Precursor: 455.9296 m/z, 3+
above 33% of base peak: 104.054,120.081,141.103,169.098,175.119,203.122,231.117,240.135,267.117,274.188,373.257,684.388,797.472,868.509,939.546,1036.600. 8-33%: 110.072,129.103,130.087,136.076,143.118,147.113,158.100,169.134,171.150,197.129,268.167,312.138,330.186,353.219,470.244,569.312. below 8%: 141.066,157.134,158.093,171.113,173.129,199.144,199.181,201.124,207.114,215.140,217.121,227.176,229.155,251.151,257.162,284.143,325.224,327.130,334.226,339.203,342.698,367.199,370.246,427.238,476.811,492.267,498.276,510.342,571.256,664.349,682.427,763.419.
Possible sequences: none found

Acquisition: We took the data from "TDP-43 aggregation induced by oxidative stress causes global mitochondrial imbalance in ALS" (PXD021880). Species sampled: Mus musculus. Protease: trypsin. The measurements were made on Q Exactive HF. Where isotope peaks gave a fragment's charge, it was converted to its singly charged m/z.